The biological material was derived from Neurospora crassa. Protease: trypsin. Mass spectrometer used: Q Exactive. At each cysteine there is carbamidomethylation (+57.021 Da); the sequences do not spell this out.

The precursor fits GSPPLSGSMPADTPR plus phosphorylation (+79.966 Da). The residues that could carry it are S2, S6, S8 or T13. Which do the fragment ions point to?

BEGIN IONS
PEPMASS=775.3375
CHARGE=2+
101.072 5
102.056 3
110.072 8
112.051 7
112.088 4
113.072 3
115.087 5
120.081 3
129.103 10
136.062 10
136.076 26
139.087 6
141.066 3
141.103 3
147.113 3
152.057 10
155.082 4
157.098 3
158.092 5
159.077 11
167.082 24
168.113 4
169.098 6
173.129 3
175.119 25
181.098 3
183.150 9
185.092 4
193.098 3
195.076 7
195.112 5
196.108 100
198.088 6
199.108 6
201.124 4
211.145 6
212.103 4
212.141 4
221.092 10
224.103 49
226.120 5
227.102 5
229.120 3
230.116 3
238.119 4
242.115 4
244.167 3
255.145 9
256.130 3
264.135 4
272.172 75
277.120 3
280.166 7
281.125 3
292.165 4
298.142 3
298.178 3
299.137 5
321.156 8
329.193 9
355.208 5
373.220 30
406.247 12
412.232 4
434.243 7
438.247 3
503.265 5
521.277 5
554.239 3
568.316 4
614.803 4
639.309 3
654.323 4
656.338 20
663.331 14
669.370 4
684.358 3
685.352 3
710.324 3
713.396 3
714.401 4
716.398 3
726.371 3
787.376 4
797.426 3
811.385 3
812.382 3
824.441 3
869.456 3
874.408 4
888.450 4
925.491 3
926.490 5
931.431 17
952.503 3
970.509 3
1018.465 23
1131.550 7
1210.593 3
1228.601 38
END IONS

Putting the modification on S2 matches y13^2 at 663.331, y10 at 1018.465 and y12 at 1228.601; putting it on S6 does not. The assignment to S2 agrees with y9 at 931.431, y10 at 1018.465 and y12 at 1228.601, while the assignment to S8 does not. The modification must be on S2, not on T13, to fit y3 at 373.220, y10 at 1018.465 and y12 at 1228.601. The modified site is S2, giving GS(+79.97)PPLSGSMPADTPR.

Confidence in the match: high
Identified fragments: {"112.088": "imm(R-NH3)", "141.103": "internal PA-CO", "158.092": "y1-NH3", "169.098": "internal PA", "173.129": "internal LS-CO", "175.119": "y1", "181.098": "internal TP-H2O", "183.150": "internal PL-CO", "195.112": "internal PP", "199.108": "internal TP", "201.124": "internal LS", "211.145": "internal PL", "224.103": "b3-H3PO4", "255.145": "y2-NH3", "272.172": "y2", "280.166": "internal PLS-H2O", "298.178": "internal PLS", "321.156": "b4-H3PO4", "355.208": "y3-H2O", "373.220": "y3", "434.243": "b5-H3PO4", "521.277": "b6-H3PO4", "614.803": "y12^2", "639.309": "y6-NH3", "654.323": "y13-H2O^2", "656.338": "y6", "663.331": "y13^2", "787.376": "y7", "874.408": "y8", "931.431": "y9", "1018.465": "y10", "1131.550": "y11", "1210.593": "y12-H2O", "1228.601": "y12"}